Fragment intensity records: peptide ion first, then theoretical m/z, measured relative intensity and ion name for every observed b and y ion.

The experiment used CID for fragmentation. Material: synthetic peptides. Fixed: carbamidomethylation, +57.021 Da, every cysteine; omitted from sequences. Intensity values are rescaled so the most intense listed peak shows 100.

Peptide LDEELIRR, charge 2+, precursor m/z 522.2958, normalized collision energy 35
	picco 175.119: 6 y1
	picco 229.118: 2 b2
	picco 279.198: 7 y4 2+
	picco 331.220: 1 y2
	picco 343.719: 12 y5 2+
	picco 358.161: 1 b3
	picco 408.240: 100 y6 2+
	picco 444.304: 2 y3
	picco 465.754: 5 y7 2+
	picco 487.203: 2 b4
	picco 557.388: 2 y4
	picco 600.288: 1 b5
	picco 686.431: 2 y5
	picco 869.473: 8 b7

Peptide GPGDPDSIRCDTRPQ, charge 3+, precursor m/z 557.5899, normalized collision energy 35
	picco 212.103: 2 b3
	picco 327.130: 24 b4
	picco 466.722: 2 y7 2+
	picco 501.278: 8 y4
	picco 539.210: 16 b6
	picco 566.780: 10 y9 2+
	picco 585.746: 3 b11 2+
	picco 624.294: 2 y10 2+
	picco 672.820: 100 y11 2+
	picco 730.333: 9 y12 2+
	picco 758.844: 27 y13 2+

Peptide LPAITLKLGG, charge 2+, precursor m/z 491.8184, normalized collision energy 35
	picco 211.144: 7 b2
	picco 246.145: 2 y3
	picco 282.181: 13 b3
	picco 369.250: 2 b7 2+
	picco 374.240: 6 y4
	picco 386.750: 2 y8 2+
	picco 395.265: 11 b4
	picco 425.792: 3 b8 2+
	picco 435.276: 100 y9 2+
	picco 454.302: 19 b9 2+
	picco 496.313: 1 b5
	picco 588.372: 38 y6
	picco 609.397: 3 b6
	picco 701.456: 15 y7
	picco 737.492: 4 b7
	picco 772.493: 25 y8
	picco 850.576: 2 b8
	picco 869.545: 4 y9

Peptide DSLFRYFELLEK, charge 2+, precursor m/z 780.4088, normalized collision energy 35
	picco 276.155: 8 y2
	picco 389.239: 10 y3
	picco 502.324: 22 y4
	picco 529.751: 3 b8 2+
	picco 549.303: 1 y8 2+
	picco 586.293: 7 b9 2+
	picco 619.320: 6 b5
	picco 622.837: 2 y9 2+
	picco 631.366: 6 y5
	picco 642.835: 4 b10 2+
	picco 679.379: 5 y10 2+
	picco 707.356: 3 b11 2+
	picco 722.895: 100 y11 2+
	picco 929.452: 8 b7
	picco 941.498: 7 y7
	picco 1058.494: 40 b8
	picco 1097.599: 3 y8
	picco 1171.578: 34 b9
	picco 1244.667: 2 y9
	picco 1284.662: 38 b10
	picco 1413.705: 29 b11